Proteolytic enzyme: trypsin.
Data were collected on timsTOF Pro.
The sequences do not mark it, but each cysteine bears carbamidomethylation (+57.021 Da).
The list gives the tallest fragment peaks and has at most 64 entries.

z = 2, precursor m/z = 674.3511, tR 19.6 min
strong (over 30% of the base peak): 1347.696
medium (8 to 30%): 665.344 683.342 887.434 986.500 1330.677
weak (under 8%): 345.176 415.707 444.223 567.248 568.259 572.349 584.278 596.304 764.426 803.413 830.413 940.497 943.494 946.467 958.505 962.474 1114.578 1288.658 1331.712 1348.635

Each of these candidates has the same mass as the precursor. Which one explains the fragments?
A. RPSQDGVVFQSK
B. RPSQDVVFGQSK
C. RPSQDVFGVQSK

The peptide is RPSQDVFGVQSK (C). The b and y ion matches total 5 for A, 6 for B and 10 for C.

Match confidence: very high
Assigned peaks:
764.426 → y7
596.304 → y11++
584.278 → b5
683.342 → b6
830.413 → b7
415.707 → b7++
887.434 → b8
444.223 → b8++
986.500 → b9
1114.578 → b10
345.176 → y3-NH3
567.248 → b5-NH3
958.505 → a9
665.344 → parent-H2O++
1347.696 → parent